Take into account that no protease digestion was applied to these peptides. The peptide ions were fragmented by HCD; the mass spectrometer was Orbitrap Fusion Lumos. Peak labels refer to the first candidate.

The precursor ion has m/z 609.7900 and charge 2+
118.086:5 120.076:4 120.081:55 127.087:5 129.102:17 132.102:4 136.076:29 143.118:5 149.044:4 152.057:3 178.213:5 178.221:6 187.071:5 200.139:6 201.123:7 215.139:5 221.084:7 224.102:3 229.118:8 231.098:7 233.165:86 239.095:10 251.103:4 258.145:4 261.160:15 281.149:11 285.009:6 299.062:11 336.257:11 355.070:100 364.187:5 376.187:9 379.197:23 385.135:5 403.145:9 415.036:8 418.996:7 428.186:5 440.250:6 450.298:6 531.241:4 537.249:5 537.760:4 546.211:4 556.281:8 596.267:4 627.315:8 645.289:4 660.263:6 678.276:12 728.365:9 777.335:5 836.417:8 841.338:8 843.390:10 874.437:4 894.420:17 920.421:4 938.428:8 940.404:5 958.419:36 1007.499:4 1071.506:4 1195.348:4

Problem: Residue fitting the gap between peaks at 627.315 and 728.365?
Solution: Difference 101.050, in line with threonine (T) (residue mass 101.048).

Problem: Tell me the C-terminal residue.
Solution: V (valine).

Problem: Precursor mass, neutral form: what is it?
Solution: The expression (m/z − 1.00728) × 2 evaluates to 1217.565 Da.

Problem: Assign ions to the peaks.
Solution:
y1 +V	118.086
y2 +Y	281.149
y3 +M[Oxidation]	428.186
y4 +K	556.281
y5 +A	627.315
y6 +T	728.365
y7 +D	843.390
y8 +D	958.419
y9 +L	1071.506
b2 +FL	261.160
b3 +D	376.187
b8	938.428
y3-CH4SO	364.187
y8-CH4SO	894.420
y8-H2O	940.404
y9-CH4SO	1007.499
b6-H2O	645.289
b8-H2O	920.421
a2	233.165
int AK	200.139
int LD-CO	201.123
int LD	229.118
int DDTA	403.145
Imm-F	120.081
Imm-Y	136.076

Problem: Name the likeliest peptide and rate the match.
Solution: FLDDTAKM[Oxidation]YV (99%)

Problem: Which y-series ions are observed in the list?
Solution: y1, y2, y3, y4, y5, y6, y7, y8 and y9.

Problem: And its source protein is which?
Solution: Long-chain fatty acid transport protein 2 (SLC27A2, O14975), residues 594 to 603.